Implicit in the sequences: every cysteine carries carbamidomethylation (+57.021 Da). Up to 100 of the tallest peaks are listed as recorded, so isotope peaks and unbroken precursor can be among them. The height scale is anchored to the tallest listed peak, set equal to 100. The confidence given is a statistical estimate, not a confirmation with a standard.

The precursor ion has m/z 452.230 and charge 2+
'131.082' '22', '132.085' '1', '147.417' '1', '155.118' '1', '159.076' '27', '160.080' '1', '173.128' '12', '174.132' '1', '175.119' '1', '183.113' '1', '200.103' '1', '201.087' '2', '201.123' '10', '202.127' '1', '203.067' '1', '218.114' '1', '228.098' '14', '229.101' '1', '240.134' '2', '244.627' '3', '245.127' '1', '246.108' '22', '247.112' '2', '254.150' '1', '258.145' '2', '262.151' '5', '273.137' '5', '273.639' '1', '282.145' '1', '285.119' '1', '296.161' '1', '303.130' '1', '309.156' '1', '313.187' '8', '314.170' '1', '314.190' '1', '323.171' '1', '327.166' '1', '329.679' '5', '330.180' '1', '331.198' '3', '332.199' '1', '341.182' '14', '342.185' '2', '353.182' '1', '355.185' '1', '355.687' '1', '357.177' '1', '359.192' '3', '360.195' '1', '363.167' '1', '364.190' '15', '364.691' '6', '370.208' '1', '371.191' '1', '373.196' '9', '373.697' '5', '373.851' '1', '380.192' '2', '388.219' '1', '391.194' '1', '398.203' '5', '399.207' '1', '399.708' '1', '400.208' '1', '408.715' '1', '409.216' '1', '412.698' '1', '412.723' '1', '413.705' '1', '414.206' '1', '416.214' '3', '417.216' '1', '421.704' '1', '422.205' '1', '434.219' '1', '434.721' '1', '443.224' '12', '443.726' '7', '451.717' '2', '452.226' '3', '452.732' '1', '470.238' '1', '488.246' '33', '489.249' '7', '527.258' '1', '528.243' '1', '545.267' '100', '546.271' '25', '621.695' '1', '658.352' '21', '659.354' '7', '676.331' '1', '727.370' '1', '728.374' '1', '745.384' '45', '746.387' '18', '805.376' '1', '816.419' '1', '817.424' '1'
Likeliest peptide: SASLGPESR - 99%
Modifications: none; Elemental formula: C36H62N12O15; Share of listed intensity explained: 92%; Cleavages seen: 8 of 8; Observed mass: 902.445 Da
Fragment ions: 175.12 y1 | 262.15 y2 | 391.19 y3 | 488.25 y4 | 244.63 y4++ | 545.27 y5 | 273.14 y5++ | 658.35 y6 | 329.68 y6++ | 745.38 y7 | 373.20 y7++ | 816.42 y8 | 408.72 y8++ | 159.08 b2 | 246.11 b3 | 359.19 b4 | 416.21 b5 | 470.24 y4-H2O | 527.26 y5-H2O | 528.24 y5-NH3 | 727.37 y7-H2O | 364.19 y7-H2O++ | 399.71 y8-H2O++ | 228.10 b3-H2O | 341.18 b4-H2O | 398.20 b5-H2O | 131.08 a2 | 218.11 a3 | 331.20 a4 | 388.22 a5 | 443.22 precursor-H2O++ | 173.13 internal SL-CO | 183.11 internal SL-H2O | 201.12 internal SL | 240.13 internal SLG-H2O | 258.15 internal SLG | 132.09 a2 13C | 160.08 b2 13C | 174.13 internal SL-CO 13C | 202.13 internal SL 13C | 229.10 b3-H2O 13C | 245.13 y4++ 13C | 247.11 b3 13C | 273.64 y5++ 13C | 330.18 y6++ 13C | 332.20 a4 13C | 342.19 b4-H2O 13C | 360.20 b4 13C | 364.69 y7-H2O++ 13C | 373.70 y7++ 13C | 399.21 b5-H2O 13C | 400.21 y8-H2O++ 13C | 409.22 y8++ 13C | 417.22 b5 13C | 443.73 precursor-H2O++ 13C | 489.25 y4 13C | 546.27 y5 13C | 659.35 y6 13C | 728.37 y7-H2O 13C | 746.39 y7 13C | 817.42 y8 13C

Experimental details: The sample: run type: standard. The data were collected using HCD fragmentation. Source: synthetic peptides.